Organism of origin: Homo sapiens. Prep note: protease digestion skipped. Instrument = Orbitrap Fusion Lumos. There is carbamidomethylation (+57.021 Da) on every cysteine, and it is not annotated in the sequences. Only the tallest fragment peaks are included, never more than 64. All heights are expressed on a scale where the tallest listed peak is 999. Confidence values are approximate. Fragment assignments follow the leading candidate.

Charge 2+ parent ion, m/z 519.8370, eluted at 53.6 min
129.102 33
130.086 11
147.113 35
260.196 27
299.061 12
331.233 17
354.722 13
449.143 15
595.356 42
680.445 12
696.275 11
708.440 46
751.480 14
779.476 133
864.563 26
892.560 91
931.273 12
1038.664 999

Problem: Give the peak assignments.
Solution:
- 147.113: y_1 +K
- 260.196: y_2 +L
- 331.233: y_3 +A
- 595.356: b_5
- 708.440: b_6 +I
- 354.722: b_6++
- 779.476: b_7 +A
- 892.560: b_8 +L
- 129.102: y_1-H2O
- 130.086: y_1-NH3
- 680.445: a_6
- 751.480: a_7
- 864.563: a_8
- 1038.664: prec

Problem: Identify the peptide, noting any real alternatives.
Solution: {"RLPEVIALK": "probable"}

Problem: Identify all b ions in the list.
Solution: b5, b6, b7 and b8.

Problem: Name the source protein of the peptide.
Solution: Serine palmitoyltransferase 2 (SPTLC2, O15270), residues 326 to 334.